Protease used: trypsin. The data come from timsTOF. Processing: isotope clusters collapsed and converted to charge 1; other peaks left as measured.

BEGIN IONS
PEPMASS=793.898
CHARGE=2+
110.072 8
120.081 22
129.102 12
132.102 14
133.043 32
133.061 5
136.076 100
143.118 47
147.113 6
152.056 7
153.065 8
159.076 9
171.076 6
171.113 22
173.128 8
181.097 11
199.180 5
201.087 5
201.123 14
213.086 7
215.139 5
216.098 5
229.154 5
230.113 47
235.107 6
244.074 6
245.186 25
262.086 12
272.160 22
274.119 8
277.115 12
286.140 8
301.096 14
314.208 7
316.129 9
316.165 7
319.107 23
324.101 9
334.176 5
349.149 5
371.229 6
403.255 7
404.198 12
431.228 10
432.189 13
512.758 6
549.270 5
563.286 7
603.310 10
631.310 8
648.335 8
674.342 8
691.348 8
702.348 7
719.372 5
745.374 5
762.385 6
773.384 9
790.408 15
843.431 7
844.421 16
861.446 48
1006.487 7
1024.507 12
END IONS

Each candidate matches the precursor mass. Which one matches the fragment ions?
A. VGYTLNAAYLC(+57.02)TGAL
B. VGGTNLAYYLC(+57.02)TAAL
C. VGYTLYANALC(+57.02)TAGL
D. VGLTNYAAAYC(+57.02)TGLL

D, peptide VGLTNYAAAYC(+57.02)TGLL.

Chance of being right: 0.99
Assignments: 129.102 -> a2 | 132.102 -> y1 | 133.043 -> immonium C(cam) | 136.076 -> immonium Y | 245.186 -> y2 | 272.160 -> GLT internal | 301.096 -> C(+57.02)TG-H2O internal | 319.107 -> C(+57.02)TG internal | 349.149 -> NYA internal | 371.229 -> b4 | 403.255 -> y4 | 432.189 -> C(+57.02)TGL internal | 563.286 -> y5 | 631.310 -> b6-NH3 | 648.335 -> b6 | 702.348 -> b7-NH3 | 719.372 -> b7 | 773.384 -> b8-NH3 | 790.408 -> b8 | 843.431 -> b9-H2O | 844.421 -> b9-NH3 | 861.446 -> b9 | 1024.507 -> b10